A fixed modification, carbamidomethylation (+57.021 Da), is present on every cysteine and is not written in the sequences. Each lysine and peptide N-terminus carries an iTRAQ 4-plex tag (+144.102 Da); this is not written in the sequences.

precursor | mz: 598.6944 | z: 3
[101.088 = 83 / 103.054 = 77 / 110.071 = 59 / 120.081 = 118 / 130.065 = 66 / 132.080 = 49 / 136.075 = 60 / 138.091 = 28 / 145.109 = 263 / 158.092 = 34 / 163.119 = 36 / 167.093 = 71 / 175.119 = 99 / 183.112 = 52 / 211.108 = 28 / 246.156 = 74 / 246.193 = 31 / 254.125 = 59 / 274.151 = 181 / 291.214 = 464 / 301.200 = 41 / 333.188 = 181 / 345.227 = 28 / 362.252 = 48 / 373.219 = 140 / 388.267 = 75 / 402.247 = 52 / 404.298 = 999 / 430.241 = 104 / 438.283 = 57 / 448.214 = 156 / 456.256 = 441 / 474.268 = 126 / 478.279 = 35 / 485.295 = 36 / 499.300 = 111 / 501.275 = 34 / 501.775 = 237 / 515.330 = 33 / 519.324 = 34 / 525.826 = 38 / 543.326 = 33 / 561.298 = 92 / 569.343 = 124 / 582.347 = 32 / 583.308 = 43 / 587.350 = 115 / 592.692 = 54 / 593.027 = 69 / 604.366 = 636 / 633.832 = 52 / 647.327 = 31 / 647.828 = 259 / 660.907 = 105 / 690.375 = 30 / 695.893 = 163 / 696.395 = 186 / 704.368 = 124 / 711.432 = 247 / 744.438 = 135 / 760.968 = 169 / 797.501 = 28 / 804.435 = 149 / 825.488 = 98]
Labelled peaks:
145.109  cleaved tag
246.156  a1
274.151  b1
291.214  y1
345.227  a2
373.219  b2
404.298  y2
456.256  b3-H2O
474.268  b3
499.300  y7^2
519.324  y3
525.826  b8^2
569.343  b4-H2O
587.350  b4
592.692  precursor-H2O^3
593.027  precursor-NH3^3
604.366  y9^2
660.907  y10^2
695.893  b11^2
696.395  b11^2+i
711.432  y11^2
744.438  y5
760.968  y12^2
Candidate: EVTLPLPRPQDLK (secure)
PTMs: only the fixed ones
Elemental formula: C76[13C]6H140N20[15N]2O22
Monoisotopic mass: 1793.0655 Da
Matched intensity: 62%
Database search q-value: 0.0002
Source protein: Collagen alpha-1(XII) chain (COL12A1, Q99715)
Organism: Homo sapiens
Neutral mass: 1793.061 Da
Stretches of unproven order: P5-L6, P7-R8, P9-Q10

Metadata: The sample under study is from Homo sapiens. Enzymatic digestion was performed using trypsin. The measurements used LTQ Orbitrap as the mass spectrometer and HCD for fragmentation.